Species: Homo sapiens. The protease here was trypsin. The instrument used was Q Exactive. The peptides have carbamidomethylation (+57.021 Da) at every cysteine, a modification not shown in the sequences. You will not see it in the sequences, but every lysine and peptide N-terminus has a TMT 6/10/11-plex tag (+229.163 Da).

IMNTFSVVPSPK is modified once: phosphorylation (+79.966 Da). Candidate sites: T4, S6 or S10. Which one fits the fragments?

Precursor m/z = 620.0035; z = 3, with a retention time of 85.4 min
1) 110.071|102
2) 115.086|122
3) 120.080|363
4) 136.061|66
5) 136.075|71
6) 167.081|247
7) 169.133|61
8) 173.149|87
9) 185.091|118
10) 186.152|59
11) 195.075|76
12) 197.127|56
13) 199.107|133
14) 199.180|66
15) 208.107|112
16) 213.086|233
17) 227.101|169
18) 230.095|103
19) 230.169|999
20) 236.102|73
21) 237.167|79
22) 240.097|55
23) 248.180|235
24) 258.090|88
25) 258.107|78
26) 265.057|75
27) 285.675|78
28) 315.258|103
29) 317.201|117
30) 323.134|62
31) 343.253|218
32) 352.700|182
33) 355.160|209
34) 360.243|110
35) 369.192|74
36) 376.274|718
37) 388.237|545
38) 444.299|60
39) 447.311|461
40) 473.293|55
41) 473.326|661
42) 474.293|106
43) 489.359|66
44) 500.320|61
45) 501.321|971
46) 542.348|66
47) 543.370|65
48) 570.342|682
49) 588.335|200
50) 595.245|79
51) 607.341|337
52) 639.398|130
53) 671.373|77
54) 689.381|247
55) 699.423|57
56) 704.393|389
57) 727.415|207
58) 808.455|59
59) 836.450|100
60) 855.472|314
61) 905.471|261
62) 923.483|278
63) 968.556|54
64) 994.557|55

The location is S10: IMNTFSVVPS[Phospho]PK. The signal assigned to y4(2+) at 369.192 and b6 at 923.483 is compatible with S10 and not with S6. Putting the modification on S10 matches b4 at 689.381, b5 at 836.450 and b6 at 923.483; putting it on T4 does not.

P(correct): 98%
Explained peaks: tag ion at 230.17, y1 at 376.27, y2 at 473.33, F immonium at 120.08, b6 at 923.48, b6-18 at 905.47, b4 at 689.38, b1 at 343.25, b3 at 588.34, y4-98 at 639.40, b2 at 474.29, a1 at 315.26, b5 at 836.45, y2(2+) at 237.17, b4-18 at 671.37, y4(2+) at 369.19, y3-98 at 542.35, a5 at 808.46